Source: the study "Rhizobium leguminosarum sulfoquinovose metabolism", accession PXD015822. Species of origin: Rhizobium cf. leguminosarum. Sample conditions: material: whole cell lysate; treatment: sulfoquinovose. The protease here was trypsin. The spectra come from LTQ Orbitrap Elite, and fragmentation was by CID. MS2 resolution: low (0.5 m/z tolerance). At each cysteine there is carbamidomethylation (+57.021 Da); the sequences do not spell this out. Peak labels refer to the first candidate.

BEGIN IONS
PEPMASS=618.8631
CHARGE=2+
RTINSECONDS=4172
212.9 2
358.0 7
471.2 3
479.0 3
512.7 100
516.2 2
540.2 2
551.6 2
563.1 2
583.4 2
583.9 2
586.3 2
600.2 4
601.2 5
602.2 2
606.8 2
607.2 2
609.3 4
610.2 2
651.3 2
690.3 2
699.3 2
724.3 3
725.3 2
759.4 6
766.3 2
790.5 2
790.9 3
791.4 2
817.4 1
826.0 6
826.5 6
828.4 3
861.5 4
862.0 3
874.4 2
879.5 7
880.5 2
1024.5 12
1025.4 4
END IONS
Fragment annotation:
mz,ion
358.0,y3 +PNK
471.2,y4 +I
699.3,y6 +LD
828.4,y7 +E
1024.5,y9 +PV
512.7,y9(2+)
212.9,b2 +VL
651.3,b6
766.3,b7 +D
879.5,b8 +I
861.5,b8-H2O
880.5,b8+i
1025.4,y9+i
Proposed peptide: VLPVELDIPNK, probability 99%
PTMs: none
Theoretical neutral mass: 1235.7125 Da
Matched intensity: 67%
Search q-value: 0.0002
Order taken from the database: V1-L2, P3-V4, P9-K11